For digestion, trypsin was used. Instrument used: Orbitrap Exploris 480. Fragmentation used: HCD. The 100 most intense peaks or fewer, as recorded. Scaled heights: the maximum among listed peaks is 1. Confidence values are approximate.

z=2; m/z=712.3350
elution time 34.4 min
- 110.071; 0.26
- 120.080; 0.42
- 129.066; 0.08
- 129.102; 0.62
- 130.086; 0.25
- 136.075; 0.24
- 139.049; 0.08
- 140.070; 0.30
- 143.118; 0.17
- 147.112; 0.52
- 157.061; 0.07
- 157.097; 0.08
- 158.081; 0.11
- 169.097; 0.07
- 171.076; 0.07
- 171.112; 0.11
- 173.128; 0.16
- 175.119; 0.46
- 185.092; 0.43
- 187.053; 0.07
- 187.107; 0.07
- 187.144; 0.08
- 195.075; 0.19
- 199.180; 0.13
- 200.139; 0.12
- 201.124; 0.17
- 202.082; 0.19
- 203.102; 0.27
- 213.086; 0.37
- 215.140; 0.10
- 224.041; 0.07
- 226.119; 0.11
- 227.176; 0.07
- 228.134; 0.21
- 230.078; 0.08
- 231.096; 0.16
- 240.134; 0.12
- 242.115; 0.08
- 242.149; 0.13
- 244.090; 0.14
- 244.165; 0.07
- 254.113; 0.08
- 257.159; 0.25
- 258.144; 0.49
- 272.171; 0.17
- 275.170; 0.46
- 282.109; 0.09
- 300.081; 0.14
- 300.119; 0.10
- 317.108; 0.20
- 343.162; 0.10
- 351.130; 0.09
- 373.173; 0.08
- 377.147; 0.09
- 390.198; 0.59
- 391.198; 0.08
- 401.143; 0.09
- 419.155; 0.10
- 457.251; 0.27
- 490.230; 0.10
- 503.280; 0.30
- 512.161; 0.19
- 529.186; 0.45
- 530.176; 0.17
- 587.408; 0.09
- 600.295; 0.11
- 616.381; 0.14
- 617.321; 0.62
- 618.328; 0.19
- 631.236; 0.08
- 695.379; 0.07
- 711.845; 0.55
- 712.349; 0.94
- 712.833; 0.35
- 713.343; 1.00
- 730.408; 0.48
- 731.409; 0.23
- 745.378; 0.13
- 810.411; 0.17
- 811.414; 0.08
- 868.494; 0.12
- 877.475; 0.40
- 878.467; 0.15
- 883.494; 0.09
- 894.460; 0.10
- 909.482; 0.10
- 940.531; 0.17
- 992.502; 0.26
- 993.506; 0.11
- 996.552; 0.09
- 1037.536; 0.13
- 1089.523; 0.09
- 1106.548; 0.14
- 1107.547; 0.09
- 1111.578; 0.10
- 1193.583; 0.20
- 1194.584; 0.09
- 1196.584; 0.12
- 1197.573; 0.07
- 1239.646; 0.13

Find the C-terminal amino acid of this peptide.
Lysine, symbol K.

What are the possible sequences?
  ETSNDFLNIDQK [secure, 99%]

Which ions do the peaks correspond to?
120.080 is F immonium; 129.102 is y1-H2O; 130.086 is y1-NH3; 147.112 is y1; 200.139 is internal LN-CO; 202.082 is internal SN; 203.102 is a2; 213.086 is b2-H2O; 228.134 is internal LN; 230.078 is internal ND; 231.096 is b2; 244.090 is internal DQ; 257.159 is y2-H2O; 258.144 is y2-NH3; 275.170 is y2; 300.119 is b3-H2O; 317.108 is internal SND; 343.162 is internal NID; 373.173 is y3-NH3; 377.147 is internal NDF; 390.198 is y3; 391.198 is y3 M+1; 490.230 is internal NDFL; 503.280 is y4; 529.186 is b5-H2O; 530.176 is b5-NH3; 600.295 is y5-NH3; 617.321 is y5; 618.328 is y5 M+1; 730.408 is y6; 731.409 is y6 M+1; 877.475 is y7; 992.502 is y8; 993.506 is y8 M+1; 1089.523 is y9-NH3; 1106.548 is y9; 1107.547 is y9 M+1; 1193.583 is y10; 1194.584 is y10 M+1

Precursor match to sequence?
Theoretical m/z = 712.3386, thus error = -5.1 ppm.

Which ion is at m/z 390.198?
m/z 390.198 is identified as y3, representing the last 3 residues (DQK), charge 1+.

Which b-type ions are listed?
b2.